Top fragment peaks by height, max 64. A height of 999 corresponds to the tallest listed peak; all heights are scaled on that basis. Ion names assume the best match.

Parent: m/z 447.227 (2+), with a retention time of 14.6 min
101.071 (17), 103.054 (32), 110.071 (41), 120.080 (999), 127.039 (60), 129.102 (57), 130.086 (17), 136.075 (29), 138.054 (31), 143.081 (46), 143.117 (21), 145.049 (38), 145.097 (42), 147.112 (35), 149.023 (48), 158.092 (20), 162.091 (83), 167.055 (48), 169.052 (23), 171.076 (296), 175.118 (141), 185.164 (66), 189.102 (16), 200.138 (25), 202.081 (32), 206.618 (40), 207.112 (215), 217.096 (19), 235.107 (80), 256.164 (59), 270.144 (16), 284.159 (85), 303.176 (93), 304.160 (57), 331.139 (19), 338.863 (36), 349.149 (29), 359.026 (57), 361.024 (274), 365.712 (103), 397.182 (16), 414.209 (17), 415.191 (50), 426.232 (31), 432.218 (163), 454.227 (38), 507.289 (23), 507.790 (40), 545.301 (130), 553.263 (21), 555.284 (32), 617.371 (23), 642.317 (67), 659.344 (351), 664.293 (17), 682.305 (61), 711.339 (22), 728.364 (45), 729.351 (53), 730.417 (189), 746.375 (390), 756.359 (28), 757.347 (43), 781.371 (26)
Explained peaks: 175.118 y1 +R | 304.160 y2 +E | 432.218 y3 +Q | 545.301 y4 +I | 659.344 y5 +N | 746.375 y6 +S | 235.107 b2 +FS | 349.149 b3 +N | 158.092 y1-NH3 | 414.209 y3-H2O | 415.191 y3-NH3 | 642.317 y5-NH3 | 728.364 y6-H2O | 729.351 y6-NH3 | 217.096 b2-H2O | 331.139 b3-H2O | 207.112 a2 | 202.081 internal SN | 101.071 Q immonium | 120.080 F immonium
Leading candidate: FSNIQER (99%)
Modifications: none | Chemical formula: C38H60N12O13 | Explained intensity: 54% | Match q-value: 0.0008 | Protein: glycogenin glucosyltransferase (LOC116291870, A0A6P8HJB6)

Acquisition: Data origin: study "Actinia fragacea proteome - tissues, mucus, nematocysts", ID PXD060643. Species sampled: Actinia fragacea. Recorded for this sample: extract: SDT buffer protein extract, trypsin digest. The proteins were cleaved with trypsin. The instrument in this experiment was Q Exactive HF.